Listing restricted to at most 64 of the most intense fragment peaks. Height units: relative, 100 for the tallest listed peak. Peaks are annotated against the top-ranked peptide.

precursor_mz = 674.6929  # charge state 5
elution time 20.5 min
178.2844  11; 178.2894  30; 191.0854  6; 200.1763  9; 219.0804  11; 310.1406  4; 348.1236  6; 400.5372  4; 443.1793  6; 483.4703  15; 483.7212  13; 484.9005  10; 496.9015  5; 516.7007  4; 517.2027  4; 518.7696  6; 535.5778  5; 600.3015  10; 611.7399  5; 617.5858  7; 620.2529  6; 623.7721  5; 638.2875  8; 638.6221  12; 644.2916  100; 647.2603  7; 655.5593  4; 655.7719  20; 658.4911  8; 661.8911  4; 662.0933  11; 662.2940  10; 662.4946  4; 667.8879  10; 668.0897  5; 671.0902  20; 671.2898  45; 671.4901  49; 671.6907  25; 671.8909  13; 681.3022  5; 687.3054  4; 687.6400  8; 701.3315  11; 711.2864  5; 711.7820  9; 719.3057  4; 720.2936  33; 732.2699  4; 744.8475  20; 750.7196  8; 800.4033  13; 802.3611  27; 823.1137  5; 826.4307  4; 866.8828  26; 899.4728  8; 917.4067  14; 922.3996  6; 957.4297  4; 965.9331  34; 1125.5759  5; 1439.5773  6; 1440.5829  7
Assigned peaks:
800.4033  y7
899.4728  y8
518.7696  y9(2+)
600.3015  y10(2+)
400.5372  y10(3+)
701.3315  y12(2+)
744.8475  y13(2+)
496.9015  y13(3+)
802.3611  y14(2+)
866.8828  y15(2+)
917.4067  y16(2+)
965.9331  y17(2+)
644.2916  y17(3+)
687.3054  y18(3+)
219.0804  b2
348.1236  b3
719.3057  b6
620.2529  b10(2+)
655.7719  b11(2+)
1439.5773  b12
720.2936  b12(2+)
611.7399  b10-NH3(2+)
647.2603  b11-NH3(2+)
711.2864  b12-H2O(2+)
711.7820  b12-NH3(2+)
191.0854  a2
661.8911  prec-CH4SO(5+)
671.0902  prec-H2O(5+)
671.2898  prec-NH3(5+)
443.1793  internal PTED
662.0933  prec-CH4SO(5+) M+1
662.2940  prec-CH4SO(5+) M+2
662.4946  prec-CH4SO(5+) M+3
671.4901  prec-NH3(5+) M+1
671.6907  prec-NH3(5+) M+2
671.8909  prec-NH3(5+) M+3
687.6400  y18(3+) M+1
1440.5829  b12 M+1
Leading candidate: M[+15.9949]AEENKW[+3.9949]TDNAEPTEDSSDYHVTTSQHAR, high, 85%; else something else, very low, 15%
Mods: oxidation on M1 and oxidation to kynurenine on W7
Intensity explained: 75%
Bonds covered: 15 of 28
Protein: Translation initiation factor IF-2 (infB, P0A706)
Position in protein: 209-237
Protein's organism: Escherichia coli
Order taken from the database: M1-A2, E4-K6, W7-N10, S18-D19, T23-R29

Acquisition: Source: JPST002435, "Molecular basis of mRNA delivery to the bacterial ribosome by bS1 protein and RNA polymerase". The sample analysed here came from Escherichia coli. Recorded for this sample: fraction: peptide SEC fraction 7. Cleaved with trypsin. Spectra were acquired by HCD fragmentation; the instrument was Orbitrap Fusion Lumos.